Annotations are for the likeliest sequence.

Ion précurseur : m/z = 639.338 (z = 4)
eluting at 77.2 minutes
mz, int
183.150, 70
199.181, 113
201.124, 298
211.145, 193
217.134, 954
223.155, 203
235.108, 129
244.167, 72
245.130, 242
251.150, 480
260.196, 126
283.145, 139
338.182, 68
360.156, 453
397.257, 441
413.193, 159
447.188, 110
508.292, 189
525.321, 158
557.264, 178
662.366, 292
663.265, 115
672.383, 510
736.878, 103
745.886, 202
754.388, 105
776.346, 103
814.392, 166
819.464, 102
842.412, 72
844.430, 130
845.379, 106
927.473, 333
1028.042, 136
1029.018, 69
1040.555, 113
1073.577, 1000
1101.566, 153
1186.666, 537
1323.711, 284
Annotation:
183.15 → int(LP-CO)
201.12 → int(IS)
211.15 → int(LP)
217.13 → int(PF-CO)
223.16 → int(LH-CO)
245.13 → int(PF)
251.15 → int(LH)
260.20 → y2
338.18 → int(SLH)
360.16 → int(PFD)
397.26 → y3
413.19 → int(FQH)
447.19 → int(PFDS)
508.29 → y4-NH3
525.32 → y4
662.37 → y12^2+
663.27 → int(PFDSSE)
672.38 → y5
1028.04 → y19^2+
1073.58 → y10
1101.57 → y20^2+
1186.67 → y11
1323.71 → y12
Proposed peptides:
* AALPFDSSEISLHLGGSSLFQHLK: fairly high
Modifications: none | Molecular formula: C116H180N30O35 | Monoisotopic mass: 2553.3227 Da | Explained intensity: 76% | Backbone bonds with an ion: 9 of 23 | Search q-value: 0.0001 | Measured neutral mass: 2553.323 Da | Order not shown by the fragments: A1-P4, D6-L12, G15-L19, L23-K24

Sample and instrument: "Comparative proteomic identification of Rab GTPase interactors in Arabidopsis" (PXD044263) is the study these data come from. Taxonomy: Arabidopsis thaliana. Conditions of this sample: strain: Col-0; material: roots; treatment: naphthyl acetic acid; dose: 5 µM; time: 3 days after treatment (17 days growth); medium: 0.3x Murashige and Skoog, 1% sucrose, liquid; extract: anti-GFP co-immunoprecipitation of crosslinked microsomes. Proteins were cut into peptides with trypsin. Tandem mass spectra were obtained on Q Exactive.